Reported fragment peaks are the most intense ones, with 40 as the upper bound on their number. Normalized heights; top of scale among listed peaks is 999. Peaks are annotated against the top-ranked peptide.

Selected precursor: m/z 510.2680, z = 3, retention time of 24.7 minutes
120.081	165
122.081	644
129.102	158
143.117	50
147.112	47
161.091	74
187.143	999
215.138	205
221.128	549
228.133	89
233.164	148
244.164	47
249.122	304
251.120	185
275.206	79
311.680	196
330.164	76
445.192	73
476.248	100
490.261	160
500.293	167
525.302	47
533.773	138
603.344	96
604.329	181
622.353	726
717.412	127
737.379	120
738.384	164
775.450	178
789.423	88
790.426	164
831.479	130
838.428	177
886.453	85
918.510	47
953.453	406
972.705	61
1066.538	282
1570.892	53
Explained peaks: 120.08: F immonium | 129.10: y1-H2O | 147.11: y1 | 187.14: a2 | 215.14: b2 | 221.13: int TF-CO | 249.12: int TF | 275.21: y2 | 311.68: y5^2+ | 330.16: int IDT | 445.19: int IDTD | 476.25: int PSYK | 525.30: y4 | 533.77: y9^2+ | 622.35: y5 | 737.38: y6 | 838.43: y7 | 953.45: y8 | 1066.54: y9
Interpretation: TLTFIDTDPSYKK [high, 99%]
Monoisotopic mass: 1527.7821 Da; Mass error: +0.1 ppm; Matched intensity: 62%; Bond coverage: 9 of 12; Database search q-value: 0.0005; Order not shown by the fragments: T1-L2, T3-F4, S10-Y11

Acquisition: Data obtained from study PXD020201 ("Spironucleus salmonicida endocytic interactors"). The sample originates from Spironucleus salmonicida. The sample: extract: native anti-HA co-immunoprecipitation eluate. Protease for the digest: trypsin. What were the spectra measured on? Orbitrap Fusion Lumos.